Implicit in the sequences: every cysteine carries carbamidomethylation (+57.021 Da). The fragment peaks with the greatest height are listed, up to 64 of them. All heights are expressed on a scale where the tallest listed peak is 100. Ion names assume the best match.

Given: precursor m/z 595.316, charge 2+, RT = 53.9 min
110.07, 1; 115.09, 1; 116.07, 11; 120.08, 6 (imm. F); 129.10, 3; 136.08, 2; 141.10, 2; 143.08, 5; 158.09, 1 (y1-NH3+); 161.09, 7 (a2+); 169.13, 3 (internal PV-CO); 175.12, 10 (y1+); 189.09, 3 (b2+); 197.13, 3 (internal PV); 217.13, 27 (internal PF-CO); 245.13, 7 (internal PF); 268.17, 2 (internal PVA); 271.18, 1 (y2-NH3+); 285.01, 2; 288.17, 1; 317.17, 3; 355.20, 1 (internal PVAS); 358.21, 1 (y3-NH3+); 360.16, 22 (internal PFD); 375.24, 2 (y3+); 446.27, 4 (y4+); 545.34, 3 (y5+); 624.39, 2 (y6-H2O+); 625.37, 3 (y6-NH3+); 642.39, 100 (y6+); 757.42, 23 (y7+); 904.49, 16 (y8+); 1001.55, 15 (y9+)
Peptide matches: {"STPFDPVASLR": 0.99}
Mods: none; Molecular formula: C53H84N14O17; Theoretical neutral mass: 1188.6139 Da; Precursor neutral mass: 1188.617 Da

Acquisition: Conditions of this sample: material: cell pellet. Proteins were digested with trypsin. The data come from Q Exactive.